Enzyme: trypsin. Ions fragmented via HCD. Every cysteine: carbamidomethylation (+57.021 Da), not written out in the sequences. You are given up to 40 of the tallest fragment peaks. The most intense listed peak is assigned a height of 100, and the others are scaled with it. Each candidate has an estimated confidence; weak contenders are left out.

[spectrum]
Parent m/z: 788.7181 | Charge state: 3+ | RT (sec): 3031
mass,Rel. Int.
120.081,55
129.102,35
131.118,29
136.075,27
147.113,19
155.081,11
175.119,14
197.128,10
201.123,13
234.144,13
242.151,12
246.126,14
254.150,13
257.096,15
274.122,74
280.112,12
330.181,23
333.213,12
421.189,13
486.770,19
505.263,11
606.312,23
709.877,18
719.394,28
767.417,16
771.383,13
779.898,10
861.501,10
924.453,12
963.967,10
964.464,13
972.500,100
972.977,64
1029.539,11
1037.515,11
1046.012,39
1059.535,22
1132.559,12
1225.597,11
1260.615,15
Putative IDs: {"ICFPSENKQGACPGVLTGDVSK": "confident, 99%"}
Calculated mass: 2363.1250 Da
Matched intensity: 49%
Bonds covered: 11 of 21
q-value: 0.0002
Measured neutral mass: 2363.132 Da
Labelled peaks: 147.113 is y1 +K, 234.144 is y2 +S, 333.213 is y3 +V, 505.263 is y5 +GD, 606.312 is y6 +T, 719.394 is y7 +L, 486.770 is y10^2 +PGV, 1132.559 is y11 +C, 1260.615 is y13 +GA, 1046.012 is y20^2, 274.122 is b2 +IC, 421.189 is b3 +F, 129.102 is y1-18, 963.967 is y19-17^2, 246.126 is a2, 155.081 is internal-PG, 254.150 is internal-PGV, 120.081 is imm(F), 964.464 is y19-17^2 13C